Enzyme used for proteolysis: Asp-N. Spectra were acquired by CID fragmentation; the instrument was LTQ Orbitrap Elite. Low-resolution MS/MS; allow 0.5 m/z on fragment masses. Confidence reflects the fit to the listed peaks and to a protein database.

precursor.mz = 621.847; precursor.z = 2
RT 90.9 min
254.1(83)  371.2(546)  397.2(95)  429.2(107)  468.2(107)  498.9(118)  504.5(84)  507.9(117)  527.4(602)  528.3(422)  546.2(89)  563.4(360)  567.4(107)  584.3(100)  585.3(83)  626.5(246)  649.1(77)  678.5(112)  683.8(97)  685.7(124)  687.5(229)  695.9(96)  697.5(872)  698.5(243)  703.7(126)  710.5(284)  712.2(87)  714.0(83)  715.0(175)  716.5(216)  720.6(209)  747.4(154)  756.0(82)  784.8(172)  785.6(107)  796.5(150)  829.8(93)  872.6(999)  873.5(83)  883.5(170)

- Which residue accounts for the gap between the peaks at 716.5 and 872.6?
  The interval measures 156.1 and matches arginine (R), residue mass 156.1.

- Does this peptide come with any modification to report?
  No, none to report.

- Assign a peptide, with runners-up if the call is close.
  DIMSVAVRPGVV - confident, 99%

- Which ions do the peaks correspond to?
  371.2 = y4; 429.2 = b4-H2O; 507.9 = y10++; 527.4 = y5; 546.2 = b5; 563.4 = b11++; 626.5 = y6; 697.5 = y7; 698.5 = y7 isotope; 716.5 = b7; 796.5 = y8; 872.6 = b8; 873.5 = b8 isotope; 883.5 = y9

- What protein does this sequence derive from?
  Uncharacterized oxidoreductase C30D10.05c (SPBC30D10.05c, O14351), residues 170 to 181.